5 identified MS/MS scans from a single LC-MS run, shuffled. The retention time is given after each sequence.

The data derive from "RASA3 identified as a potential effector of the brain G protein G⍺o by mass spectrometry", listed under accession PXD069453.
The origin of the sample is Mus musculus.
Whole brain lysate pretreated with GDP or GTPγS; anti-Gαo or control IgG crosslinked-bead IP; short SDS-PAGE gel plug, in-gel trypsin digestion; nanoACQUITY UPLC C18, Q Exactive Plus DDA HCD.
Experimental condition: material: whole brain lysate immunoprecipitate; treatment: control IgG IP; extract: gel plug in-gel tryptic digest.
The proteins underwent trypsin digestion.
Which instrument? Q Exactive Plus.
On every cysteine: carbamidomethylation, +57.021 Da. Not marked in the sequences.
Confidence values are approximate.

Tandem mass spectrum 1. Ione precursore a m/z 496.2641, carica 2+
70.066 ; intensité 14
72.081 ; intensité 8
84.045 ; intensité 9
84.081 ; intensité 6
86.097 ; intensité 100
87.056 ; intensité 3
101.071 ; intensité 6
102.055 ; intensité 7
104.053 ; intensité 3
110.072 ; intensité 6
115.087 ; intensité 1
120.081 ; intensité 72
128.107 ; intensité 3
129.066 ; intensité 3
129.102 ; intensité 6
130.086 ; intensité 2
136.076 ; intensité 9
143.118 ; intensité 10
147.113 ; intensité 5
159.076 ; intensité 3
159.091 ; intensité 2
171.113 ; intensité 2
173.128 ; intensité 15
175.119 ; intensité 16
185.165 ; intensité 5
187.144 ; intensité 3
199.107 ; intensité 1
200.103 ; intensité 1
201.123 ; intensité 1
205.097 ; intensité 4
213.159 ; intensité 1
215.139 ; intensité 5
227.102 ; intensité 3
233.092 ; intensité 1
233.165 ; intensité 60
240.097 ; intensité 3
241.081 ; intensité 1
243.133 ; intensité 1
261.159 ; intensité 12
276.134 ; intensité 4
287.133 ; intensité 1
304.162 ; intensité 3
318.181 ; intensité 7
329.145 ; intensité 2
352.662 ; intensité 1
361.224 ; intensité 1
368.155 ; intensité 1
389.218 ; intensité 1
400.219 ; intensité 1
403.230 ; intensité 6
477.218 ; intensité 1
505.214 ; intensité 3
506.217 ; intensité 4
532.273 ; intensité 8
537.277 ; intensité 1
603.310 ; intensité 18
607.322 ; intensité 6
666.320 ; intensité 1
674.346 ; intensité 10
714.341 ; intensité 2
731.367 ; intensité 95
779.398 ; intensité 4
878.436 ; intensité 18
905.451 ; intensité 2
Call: LFGAAEVQ(+0.98)R [99%]
Peak assignments: 86.097 is Imm-L/I | 731.367 is y7 | 120.081 is Imm-F | 233.165 is a2 | 878.436 is y8 | 603.310 is y5 | 175.119 is y1 | 261.159 is b2 | 674.346 is y6 | 84.045 is Imm-E-H2O | 72.081 is Imm-V | 532.273 is y4 | 318.181 is b3 | 102.055 is Imm-E | 403.230 is y3 | 101.071 is GA-CO internal | 276.134 is FGA internal | 205.097 is FG internal | 304.162 is y2 | 129.066 is GA internal | 714.341 is y7-NH3 | 329.145 is GAAE internal | 361.224 is a4 | 389.218 is b4 | 200.103 is GAA internal | 287.133 is y2-NH3
tR = 75.8 min

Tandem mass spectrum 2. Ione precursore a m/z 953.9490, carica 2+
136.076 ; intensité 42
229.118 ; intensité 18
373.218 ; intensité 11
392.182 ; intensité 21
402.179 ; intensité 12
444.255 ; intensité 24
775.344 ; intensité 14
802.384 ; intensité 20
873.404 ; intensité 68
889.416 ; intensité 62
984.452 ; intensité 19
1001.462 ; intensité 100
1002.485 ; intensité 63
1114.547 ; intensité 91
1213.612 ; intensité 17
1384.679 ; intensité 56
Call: EVYMGNVIQGGEGQ(+0.98)APTR [95%]
Peak assignments: 1001.462 is y10 | 1114.547 is y11 | 873.404 is y9 | 1384.679 is y14 | 136.076 is Imm-Y | 444.255 is y4 | 392.182 is b3 | 229.118 is b2 | 1213.612 is y12 | 775.344 is b7-H2O | 402.179 is MGNV internal | 373.218 is y3
tR = 93.1 min

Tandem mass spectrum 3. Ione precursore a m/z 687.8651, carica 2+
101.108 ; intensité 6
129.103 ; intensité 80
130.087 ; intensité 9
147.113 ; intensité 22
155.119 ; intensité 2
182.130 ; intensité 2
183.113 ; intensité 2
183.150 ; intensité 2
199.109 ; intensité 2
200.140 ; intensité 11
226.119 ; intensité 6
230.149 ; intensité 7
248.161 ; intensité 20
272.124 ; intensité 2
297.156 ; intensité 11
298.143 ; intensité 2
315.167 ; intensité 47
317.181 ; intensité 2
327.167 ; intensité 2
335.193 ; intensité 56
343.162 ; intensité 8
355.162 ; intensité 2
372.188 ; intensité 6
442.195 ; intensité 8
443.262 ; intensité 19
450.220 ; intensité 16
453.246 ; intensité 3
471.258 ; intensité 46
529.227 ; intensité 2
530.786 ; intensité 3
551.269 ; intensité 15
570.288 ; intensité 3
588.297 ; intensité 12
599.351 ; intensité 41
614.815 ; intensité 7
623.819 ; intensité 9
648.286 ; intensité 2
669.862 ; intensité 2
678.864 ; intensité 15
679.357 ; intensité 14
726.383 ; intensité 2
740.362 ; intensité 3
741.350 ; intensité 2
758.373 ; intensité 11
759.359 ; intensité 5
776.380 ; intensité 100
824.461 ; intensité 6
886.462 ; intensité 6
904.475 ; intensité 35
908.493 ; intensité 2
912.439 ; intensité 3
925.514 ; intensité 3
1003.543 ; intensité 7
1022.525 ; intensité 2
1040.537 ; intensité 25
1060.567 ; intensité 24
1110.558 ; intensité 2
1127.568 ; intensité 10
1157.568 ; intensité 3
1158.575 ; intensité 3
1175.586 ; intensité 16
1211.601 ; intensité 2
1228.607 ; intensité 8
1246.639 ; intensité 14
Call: KADGVKPQTN(+0.98)STK [99%]
Peak assignments: 776.380 is y7 | 129.103 is y1-H2O | 335.193 is y3 | 315.167 is b3 | 471.258 is b5 | 599.351 is b6 | 904.475 is y8 | 1040.537 is b10 | 1060.567 is y10 | 147.113 is y1 | 248.161 is y2 | 443.262 is a5 | 1175.586 is y11 | 450.220 is y4 | 551.269 is y5 | 678.864 is precursor-H2O²⁺ | 1246.639 is y12 | 679.357 is precursor-NH3²⁺ | 588.297 is y11²⁺ | 758.373 is y7-H2O | 297.156 is b3-H2O | 200.140 is b2 | 1127.568 is b11 | 130.087 is y1-NH3 | 623.819 is y12²⁺ | 442.195 is PQTN(+0.98) internal | 343.162 is ADGV internal | 1228.607 is b12 | 614.815 is b12²⁺ | 1003.543 is y9 | 230.149 is y2-H2O | 226.119 is PQ internal | 824.461 is b8 | 101.108 is a1 | 372.188 is b4 | 886.462 is y8-H2O | 759.359 is y7-NH3 | 453.246 is b5-H2O | 925.514 is b9 | 530.786 is y10²⁺ | 1158.575 is y11-NH3 | 182.130 is b2-H2O | 1211.601 is b12-NH3 | 183.113 is b2-NH3 | 298.143 is b3-NH3 | 317.181 is y3-H2O | 1022.525 is b10-H2O | 355.162 is b4-NH3 | 327.167 is PQT internal | 908.493 is b9-NH3 | 529.227 is PQTN(+0.98)S internal | 272.124 is DGV internal
tR = 18.9 min

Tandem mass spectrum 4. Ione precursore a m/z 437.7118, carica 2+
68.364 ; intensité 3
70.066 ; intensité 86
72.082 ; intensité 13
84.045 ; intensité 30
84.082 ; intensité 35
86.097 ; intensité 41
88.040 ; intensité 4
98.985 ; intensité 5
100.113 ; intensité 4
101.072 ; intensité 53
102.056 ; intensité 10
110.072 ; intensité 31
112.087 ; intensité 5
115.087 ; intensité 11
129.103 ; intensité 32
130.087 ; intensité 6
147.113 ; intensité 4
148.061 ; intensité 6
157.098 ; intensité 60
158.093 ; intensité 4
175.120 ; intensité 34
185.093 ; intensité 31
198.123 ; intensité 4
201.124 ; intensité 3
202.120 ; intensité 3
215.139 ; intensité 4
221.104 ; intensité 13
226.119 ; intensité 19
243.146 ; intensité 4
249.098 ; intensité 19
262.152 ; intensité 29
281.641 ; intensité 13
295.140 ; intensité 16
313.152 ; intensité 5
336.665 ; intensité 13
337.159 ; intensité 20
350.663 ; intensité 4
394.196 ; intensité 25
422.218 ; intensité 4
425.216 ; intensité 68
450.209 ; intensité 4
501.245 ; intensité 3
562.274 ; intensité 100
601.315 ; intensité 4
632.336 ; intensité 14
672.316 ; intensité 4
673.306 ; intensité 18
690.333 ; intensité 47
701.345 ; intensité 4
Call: SPQHYSR [99%]
Peak assignments: 562.274 is y4 | 70.066 is Imm-P | 425.216 is y3 | 157.098 is a2 | 101.072 is Imm-Q | 690.333 is y5 | 175.120 is y1 | 110.072 is Imm-H | 185.093 is b2 | 84.045 is Imm-Q-NH3 | 262.152 is y2 | 394.196 is y6²⁺ | 337.159 is y5-NH3²⁺ | 226.119 is PQ internal | 673.306 is y5-NH3 | 295.140 is b3-H2O | 336.665 is y5-H2O²⁺ | 281.641 is y4²⁺ | 112.087 is Imm-R-NH3 | 313.152 is b3 | 422.218 is a4 | 450.209 is b4 | 198.123 is PQ-CO internal | 158.093 is y1-NH3
tR = 16.8 min

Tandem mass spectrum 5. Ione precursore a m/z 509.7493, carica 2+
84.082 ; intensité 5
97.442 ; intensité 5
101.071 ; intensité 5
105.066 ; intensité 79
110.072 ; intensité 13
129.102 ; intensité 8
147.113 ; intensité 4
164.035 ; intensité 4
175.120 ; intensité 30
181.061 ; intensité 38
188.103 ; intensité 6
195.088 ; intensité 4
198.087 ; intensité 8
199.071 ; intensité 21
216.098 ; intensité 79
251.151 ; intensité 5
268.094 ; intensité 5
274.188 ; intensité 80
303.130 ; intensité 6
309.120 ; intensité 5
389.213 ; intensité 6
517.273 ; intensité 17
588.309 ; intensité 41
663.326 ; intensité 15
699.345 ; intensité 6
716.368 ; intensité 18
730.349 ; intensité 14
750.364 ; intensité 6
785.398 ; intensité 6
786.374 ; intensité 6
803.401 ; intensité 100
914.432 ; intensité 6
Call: SQSQAQDVR [99%]
Peak assignments: 803.401 is y7 | 274.188 is y2 | 216.098 is b2 | 588.309 is y5 | 175.120 is y1 | 199.071 is b2-NH3 | 716.368 is y6 | 517.273 is y4 | 198.087 is b2-H2O | 389.213 is y3 | 303.130 is b3 | 699.345 is y6-NH3 | 786.374 is y7-NH3 | 914.432 is y8-NH3 | 188.103 is a2 | 101.071 is Imm-Q
tR = 20.5 min